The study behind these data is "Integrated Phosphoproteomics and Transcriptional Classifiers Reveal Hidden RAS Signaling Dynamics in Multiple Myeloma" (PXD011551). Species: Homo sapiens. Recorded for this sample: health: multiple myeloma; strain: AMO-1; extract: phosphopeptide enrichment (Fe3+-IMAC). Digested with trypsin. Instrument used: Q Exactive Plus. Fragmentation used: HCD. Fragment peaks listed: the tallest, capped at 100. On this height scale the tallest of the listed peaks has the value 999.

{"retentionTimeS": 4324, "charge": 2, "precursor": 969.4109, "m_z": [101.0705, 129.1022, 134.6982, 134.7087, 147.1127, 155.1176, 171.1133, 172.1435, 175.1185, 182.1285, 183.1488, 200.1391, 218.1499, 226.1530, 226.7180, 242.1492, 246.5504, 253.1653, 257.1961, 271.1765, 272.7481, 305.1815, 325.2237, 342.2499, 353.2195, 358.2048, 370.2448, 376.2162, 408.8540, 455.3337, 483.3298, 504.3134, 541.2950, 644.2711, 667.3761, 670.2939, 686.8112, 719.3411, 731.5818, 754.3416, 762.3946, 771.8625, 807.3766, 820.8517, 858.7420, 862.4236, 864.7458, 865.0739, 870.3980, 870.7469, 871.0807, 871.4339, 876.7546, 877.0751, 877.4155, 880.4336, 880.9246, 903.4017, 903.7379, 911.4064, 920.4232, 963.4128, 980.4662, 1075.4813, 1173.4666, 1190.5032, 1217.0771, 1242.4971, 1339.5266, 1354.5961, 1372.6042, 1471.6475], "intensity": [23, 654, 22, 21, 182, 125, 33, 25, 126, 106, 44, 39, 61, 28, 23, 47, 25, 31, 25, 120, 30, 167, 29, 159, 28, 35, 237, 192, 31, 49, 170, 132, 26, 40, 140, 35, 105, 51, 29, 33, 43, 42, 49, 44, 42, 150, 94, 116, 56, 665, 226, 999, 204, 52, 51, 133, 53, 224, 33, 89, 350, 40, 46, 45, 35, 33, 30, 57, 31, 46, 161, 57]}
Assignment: KAAVLS[Phospho]DS[Phospho]EDEEKASAK
Probability: 0.99
PTMs: phosphorylation on S6 and phosphorylation on S8 | Monoisotopic mass: 1936.8068 Da | Share of listed intensity explained: 40% | Protein: Protein IWS1 homolog (IWS1, Q96ST2) | Protein positions: 393-409 | Order taken from the database: K1-A2, S6-D7, S8-D10
Ions assigned: {"y1-18": 129.1022, "y1": 147.1127, "a2": 172.1435, "b2-18": 182.1285, "b2": 200.1391, "y2": 218.1499, "internal-AAV": 242.1492, "b3-18": 253.1653, "b3": 271.1765, "y3": 305.1815, "a4": 342.2499, "b4-17": 353.2195, "y4-18": 358.2048, "b4": 370.2448, "y4": 376.2162, "a5": 455.3337, "b5": 483.3298, "y5": 504.3134, "b7-98": 667.3761, "y7": 762.3946, "y15-98^2": 820.8517, "precursor-98^2": 920.4232, "b9-98": 963.4128, "y10-98": 1075.4813, "y10": 1173.4666}